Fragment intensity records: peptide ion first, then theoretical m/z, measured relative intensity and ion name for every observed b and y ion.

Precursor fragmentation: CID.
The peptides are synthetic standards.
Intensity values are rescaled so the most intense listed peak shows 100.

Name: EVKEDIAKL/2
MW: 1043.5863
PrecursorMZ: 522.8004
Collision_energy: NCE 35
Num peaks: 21
229.118 6 b2+
260.197 14 y2+
280.176 5 y5++
301.145 2 b5++
331.234 9 y3+
344.697 1 y6++
357.213 12 b3+
393.206 20 b7++
408.745 19 y7++
444.318 32 y4+
457.253 67 b8++
458.279 100 y8++
486.256 42 b4+
559.345 9 y5+
601.283 15 b5+
688.388 21 y6+
714.367 6 b6+
785.404 15 b7+
816.483 11 y7+
913.499 9 b8+
915.551 1 y8+

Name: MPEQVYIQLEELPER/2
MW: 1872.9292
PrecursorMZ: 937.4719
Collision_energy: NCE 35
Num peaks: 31
304.162 1 y2+
358.143 7 b3+
401.214 54 y3+
443.237 2 y7++
486.202 10 b4+
507.267 2 y8++
514.298 32 y4+
585.270 20 b5+
643.341 24 y5+
645.340 2 y10++
694.875 1 y11++
748.333 17 b6+
772.384 39 y6+
823.425 2 y13++
861.417 23 b7+
871.952 19 y14++
885.468 37 y7+
989.476 13 b8+
1013.526 66 y8+
1102.560 14 b9+
1126.610 48 y9+
1231.603 12 b10+
1289.674 100 y10+
1360.645 21 b11+
1388.742 26 y11+
1473.729 31 b12+
1516.801 9 y12+
1570.782 1 b13+
1645.843 6 y13+
1699.825 2 b14+
1742.896 1 y14+

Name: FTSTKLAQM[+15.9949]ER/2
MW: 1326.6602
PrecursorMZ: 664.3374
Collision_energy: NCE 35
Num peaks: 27
249.123 8 b2+
283.153 1 b5++
304.162 3 y2+
336.155 1 b3+
375.213 2 b7++
382.192 1 y6++
437.203 5 b4+
439.243 1 b8++
446.239 10 y7++
451.197 11 y3+
496.763 20 y8++
540.279 67 y9++
565.298 14 b5+
577.282 3 b10++
579.255 27 y4+
590.803 13 y10++
650.293 80 y5+
678.382 23 b6+
749.419 14 b7+
763.377 100 y6+
877.478 7 b8+
891.472 26 y7+
992.519 9 y8+
1024.513 2 b9+
1079.551 14 y9+
1153.556 6 b10+
1180.599 1 y10+

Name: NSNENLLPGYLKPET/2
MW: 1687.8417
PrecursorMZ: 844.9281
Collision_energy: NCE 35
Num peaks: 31
249.108 1 y2+
316.125 1 b3+
346.161 10 y3+
404.216 1 y7++
445.168 1 b4+
474.256 8 y4+
509.284 1 y9++
559.211 7 b5+
587.340 5 y5+
672.295 8 b6+
672.351 8 b12++
687.369 1 y12++
720.878 1 b13++
744.391 2 y13++
750.403 6 y6+
785.379 37 b7+
785.399 37 b14++
807.425 3 y7+
882.432 1 b8+
904.477 100 y8+
939.453 1 b9+
1017.562 15 y9+
1102.516 5 b10+
1130.646 2 y10+
1215.600 9 b11+
1244.688 3 y11+
1343.695 16 b12+
1373.731 1 y12+
1440.748 1 b13+
1487.774 1 y13+
1569.791 1 b14+

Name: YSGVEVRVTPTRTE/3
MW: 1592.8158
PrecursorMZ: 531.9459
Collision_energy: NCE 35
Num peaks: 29
203.108 1 y3++
249.108 1 y2+
251.103 15 b2+
302.158 5 y5++
308.124 2 b3+
352.682 1 y6++
396.206 2 b7++
402.217 1 y7++
407.193 5 b4+
445.740 3 b8++
480.267 3 y8++
496.264 11 b9++
506.257 3 y4+
529.801 1 y9++
544.790 1 b10++
594.323 35 y10++
595.314 25 b11++
603.310 24 y5+
635.304 1 b6+
643.857 15 y11++
672.367 100 y12++
673.365 94 b12++
704.357 2 y6+
715.884 63 y13++
723.889 2 b13++
791.405 1 b7+
803.426 2 y7+
890.473 1 b8+
991.521 1 b9+

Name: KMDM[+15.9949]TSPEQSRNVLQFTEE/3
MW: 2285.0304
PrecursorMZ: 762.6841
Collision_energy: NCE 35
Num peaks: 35
260.143 1 b2+
277.103 6 y2+
312.130 1 b5++
375.170 2 b3+
378.151 7 y3+
404.172 1 b7++
522.205 3 b4+
525.219 20 y4+
568.291 2 y9++
576.239 4 b10++
623.253 5 b5+
653.278 28 y5+
654.290 16 b11++
710.285 13 b6+
711.311 10 b12++
740.357 7 y12++
766.362 1 y6+
788.884 2 y13++
807.338 2 b7+
817.387 55 b14++
832.400 2 y14++
865.430 1 y7+
881.417 100 b15++
936.380 3 b8+
954.951 68 b16++
956.441 26 y16++
979.473 3 y8+
1005.475 67 b17++
1064.439 1 b9+
1069.996 71 b18++
1079.475 6 y18++
1135.574 3 y9+
1151.471 2 b10+
1222.606 1 y10+
1307.572 1 b11+

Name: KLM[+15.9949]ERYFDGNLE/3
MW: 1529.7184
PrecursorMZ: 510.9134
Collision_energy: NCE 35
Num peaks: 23
148.060 3 y1+
195.114 1 b3++
242.186 1 b2+
261.145 2 y2+
375.187 1 y3+
389.222 1 b3+
419.218 1 b6++
432.209 1 y4+
492.752 3 b7++
507.238 1 y8++
518.264 1 b4+
547.236 1 y5+
550.266 2 b8++
578.776 1 b9++
635.798 27 b10++
645.277 1 y10++
674.365 1 b5+
692.340 100 b11++
701.819 9 y11++
837.429 1 b6+
857.368 1 y7+
984.497 1 b7+
1142.511 1 y9+

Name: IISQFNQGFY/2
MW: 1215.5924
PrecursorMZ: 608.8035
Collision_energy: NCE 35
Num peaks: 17
182.081 35 y1+
227.175 14 b2+
314.207 15 b3+
329.150 13 y2+
386.171 12 y3+
442.266 10 b4+
514.230 14 y4+
589.334 46 b5+
628.273 35 y5+
703.377 12 b6+
775.341 12 y6+
831.436 14 b7+
888.457 15 b8+
903.400 7 y7+
990.432 21 y8+
1035.526 100 b9+
1103.516 3 y9+

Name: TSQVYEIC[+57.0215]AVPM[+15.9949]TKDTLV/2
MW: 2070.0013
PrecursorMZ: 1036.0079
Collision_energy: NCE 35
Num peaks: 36
317.146 1 b3+
332.218 1 y3+
416.214 2 b4+
447.245 1 y4+
510.276 1 y9++
575.340 3 y5+
579.277 2 b5+
625.810 1 y11++
676.388 2 y6+
682.352 1 y12++
708.320 2 b6+
812.889 1 b14++
821.404 6 b7+
823.423 2 y7+
828.405 2 y14++
870.403 4 b15++
920.476 100 y8+
941.968 4 y16++
977.468 46 b17++
981.435 7 b8+
985.484 3 y17++
1019.544 13 y9+
1052.472 7 b9+
1090.581 4 y10+
1151.540 41 b10+
1248.593 1 b11+
1250.612 10 y11+
1363.696 4 y12+
1395.628 1 b12+
1492.739 4 y13+
1496.676 1 b13+
1624.771 1 b14+
1655.802 3 y14+
1739.798 1 b15+
1754.870 1 y15+
1840.846 1 b16+

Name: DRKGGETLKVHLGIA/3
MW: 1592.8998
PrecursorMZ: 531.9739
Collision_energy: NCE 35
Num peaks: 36
203.139 3 y2+
229.130 2 b4++
257.640 1 b5++
260.160 1 y3+
272.135 1 b2+
305.190 4 y6++
322.162 3 b6++
369.237 1 y7++
373.245 8 y4+
400.230 4 b3+
429.227 7 b8++
457.252 3 b4+
476.303 15 y9++
493.275 99 b9++
510.303 14 y5+
514.273 28 b5+
542.809 3 b10++
569.335 1 y11++
597.846 7 y12++
609.372 8 y6+
611.339 35 b11++
643.316 12 b6+
661.893 3 y13++
667.881 30 b12++
696.391 31 b13++
737.467 7 y7+
739.944 2 y14++
744.363 9 b7+
752.933 100 b14++
850.551 2 y8+
857.448 4 b8+
951.599 1 y9+
985.543 1 b9+
1080.641 1 y10+
1084.611 1 b10+
1137.663 1 y11+

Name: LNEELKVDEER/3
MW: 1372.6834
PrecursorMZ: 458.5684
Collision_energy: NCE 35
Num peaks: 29
152.584 1 y2++
175.119 1 y1+
217.106 1 y3++
228.134 11 b2+
274.619 2 y4++
304.162 6 y2+
324.153 3 y5++
357.177 3 b3+
364.203 1 b6++
388.201 9 y6++
413.737 1 b7++
433.204 4 y3+
444.743 31 y7++
471.251 1 b8++
486.219 3 b4+
509.264 13 y8++
535.772 1 b9++
548.231 8 y4+
573.786 100 y9++
599.304 2 b5+
600.293 1 b10++
630.807 35 y10++
647.299 5 y5+
727.398 1 b6+
775.394 1 y6+
826.467 1 b7+
888.479 1 y7+
941.494 1 b8+
1017.521 1 y8+

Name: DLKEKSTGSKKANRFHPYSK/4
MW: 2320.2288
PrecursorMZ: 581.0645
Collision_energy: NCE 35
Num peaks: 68
199.108 4 y3++
205.455 1 b5+++
211.111 1 y5+++
229.118 4 b2+
234.145 11 y2+
234.466 11 b6+++
247.634 2 y4++
260.134 1 y6+++
268.148 1 b7+++
287.156 1 b8+++
312.168 1 y7+++
316.164 2 y5++
316.166 2 b9+++
350.182 1 y8+++
351.195 1 b6++
357.213 2 b3+
397.208 3 y3+
401.563 1 b11+++
416.560 7 y10+++
425.242 2 b12+++
430.230 1 b8++
459.258 7 y11+++
463.256 2 b13+++
486.256 16 b4+
488.269 7 y12+++
494.261 30 y4+
507.276 18 y13+++
537.793 18 b10++
540.958 23 y14+++
560.288 50 y9++
569.969 68 y15+++
601.841 8 b11++
609.999 38 b16+++
612.667 16 y16+++
614.351 9 b5+
624.336 44 y10++
631.320 13 y5+
642.350 12 b17+++
655.682 79 y17+++
688.383 29 y11++
694.381 11 b13++
696.704 42 b18+++
698.380 100 y18+++
701.383 12 b6+
725.715 56 b19+++
731.899 50 y12++
760.410 12 y13++
772.431 6 b14++
778.388 5 y6+
802.430 5 b7+
810.934 11 y14++
845.965 11 b15++
854.450 23 y15++
859.452 4 b8+
914.495 10 b16++
918.497 4 y16++
934.489 2 y7+
946.484 3 b9+
963.021 1 b17++
983.019 7 y17++
1044.553 1 b18++
1047.066 1 y18++
1048.532 1 y8+
1074.579 1 b10+
1103.608 1 y19++
1119.569 1 y9+
1202.674 1 b11+
1247.664 1 y10+

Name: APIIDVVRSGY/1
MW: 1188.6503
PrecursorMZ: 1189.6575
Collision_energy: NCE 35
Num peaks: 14
395.265 1 b4+
482.236 4 y4+
510.292 5 b5+
581.304 6 y5+
609.361 6 b6+
680.373 100 y6+
708.429 5 b7+
795.400 6 y7+
864.530 21 b8+
908.484 4 y8+
951.562 6 b9+
1008.584 19 b10+
1021.568 16 y9+
1118.620 4 y10+

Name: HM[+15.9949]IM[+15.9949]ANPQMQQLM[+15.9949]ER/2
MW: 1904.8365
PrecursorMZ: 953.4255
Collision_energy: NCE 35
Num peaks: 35
285.102 4 b2+
304.162 1 y2+
398.186 1 b3+
414.181 1 b7++
451.197 7 y3+
476.223 1 y7++
478.210 2 b8++
540.252 1 y8++
545.221 6 b4+
564.281 7 y4+
616.258 4 b5+
692.340 15 y5+
728.331 1 b12++
730.301 36 b6+
754.836 2 y12++
801.848 3 b13++
811.378 1 y13++
820.398 22 y6+
827.354 3 b7+
866.370 3 b14++
884.896 11 y14++
955.412 1 b8+
1079.497 3 y8+
1086.453 4 b9+
1176.550 100 y9+
1214.511 8 b10+
1290.593 23 y10+
1342.570 8 b11+
1361.630 16 y11+
1455.654 5 b12+
1508.665 12 y12+
1602.690 4 b13+
1621.750 36 y13+
1731.732 3 b14+
1768.785 1 y14+